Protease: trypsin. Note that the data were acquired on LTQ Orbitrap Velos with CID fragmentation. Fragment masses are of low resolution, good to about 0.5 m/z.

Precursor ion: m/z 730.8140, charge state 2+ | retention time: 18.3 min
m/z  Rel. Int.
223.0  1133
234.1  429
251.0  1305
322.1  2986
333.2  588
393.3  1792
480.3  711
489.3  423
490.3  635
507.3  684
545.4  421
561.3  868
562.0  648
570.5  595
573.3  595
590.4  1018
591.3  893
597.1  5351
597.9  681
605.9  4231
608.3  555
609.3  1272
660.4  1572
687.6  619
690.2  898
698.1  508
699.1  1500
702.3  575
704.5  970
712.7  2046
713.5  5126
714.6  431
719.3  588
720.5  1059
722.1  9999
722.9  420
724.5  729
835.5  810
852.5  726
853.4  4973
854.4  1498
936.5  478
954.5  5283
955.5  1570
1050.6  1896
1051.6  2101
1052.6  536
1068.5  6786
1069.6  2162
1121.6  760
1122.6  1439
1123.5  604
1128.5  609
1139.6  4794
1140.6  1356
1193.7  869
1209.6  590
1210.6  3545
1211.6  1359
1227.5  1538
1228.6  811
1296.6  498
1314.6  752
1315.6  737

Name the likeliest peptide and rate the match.
SYAANTEDEM[+15.9949]VSK
Reliability: 99%

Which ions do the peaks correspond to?
223.0 is a2, 322.1 is b3, 333.2 is y3, 393.3 is b4, 480.3 is y4, 489.3 is b5-H2O, 490.3 is b5-NH3, 507.3 is b5, 561.3 is y10-H2O++, 570.5 is y10++, 590.4 is b6-H2O, 605.9 is y11++, 608.3 is b6, 609.3 is y5, 687.6 is y12++, 719.3 is b7-H2O, 722.1 is precursor-H2O++, 724.5 is y6, 835.5 is y7-H2O or b8-NH3, 852.5 is b8, 853.4 is y7, 854.4 is y7 iso1, 936.5 is y8-H2O, 954.5 is y8, 955.5 is y8 iso1, 1050.6 is y9-H2O, 1068.5 is y9, 1069.6 is y9 iso1, 1121.6 is y10-H2O, 1128.5 is b10, 1139.6 is y10, 1140.6 is y10 iso1, 1209.6 is b11-H2O, 1210.6 is y11, 1211.6 is y11 iso1, 1227.5 is b11, 1228.6 is b11 iso1, 1296.6 is b12-H2O, 1314.6 is b12, 1315.6 is b12 iso1

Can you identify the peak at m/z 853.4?
The ion y7 gives the peak at m/z 853.4; it corresponds to the last 7 residues (EDEMVSK), charge 1+.